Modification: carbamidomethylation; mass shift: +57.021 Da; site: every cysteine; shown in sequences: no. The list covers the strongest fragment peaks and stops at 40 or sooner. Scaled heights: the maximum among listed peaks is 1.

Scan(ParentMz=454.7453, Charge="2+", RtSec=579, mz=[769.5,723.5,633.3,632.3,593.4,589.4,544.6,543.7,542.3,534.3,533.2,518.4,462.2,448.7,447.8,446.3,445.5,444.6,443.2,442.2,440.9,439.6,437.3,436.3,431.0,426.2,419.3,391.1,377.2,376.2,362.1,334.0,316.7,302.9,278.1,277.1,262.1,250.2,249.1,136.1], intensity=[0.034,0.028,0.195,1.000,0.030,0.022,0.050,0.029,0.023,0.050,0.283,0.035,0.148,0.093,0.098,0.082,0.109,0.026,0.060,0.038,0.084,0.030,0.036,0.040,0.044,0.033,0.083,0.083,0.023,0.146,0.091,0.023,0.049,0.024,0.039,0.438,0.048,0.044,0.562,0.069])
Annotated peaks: y2 +SR (262.1), y3 +E (391.1), y4 +A (462.2), y5 +A (533.2), y6 +V (632.3), y6^2+ (316.7), b2 +YI (277.1), b3 +V (376.2), b5 +AA (518.4), a2 (249.1), a4 (419.3), p-H2O^2+ (445.5), b3 iso1 (377.2), y5 iso1 (534.3), y6 iso1 (633.3)
Top hit: YIVAAESR (prob. 99%)
Monoisotopic mass: 907.4763 Da | Precursor error: -0.3 ppm | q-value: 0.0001 | Protein: Uncharacterized protein (Tb05.28F8.800, Q57W22) | Residues: 54-61 | Protein's organism: Trypanosoma brucei | Precursor neutral mass: 907.476 Da

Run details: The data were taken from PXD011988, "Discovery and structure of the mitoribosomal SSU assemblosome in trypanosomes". Species: Trypanosoma brucei brucei TREU927. Sample details: strain: TREU927; material: affinity-purified mitoribosomal small subunit assembly intermediate. Proteolytic enzyme: trypsin. Source instrument: LTQ Orbitrap Elite. MS2 resolution: low (0.5 m/z tolerance).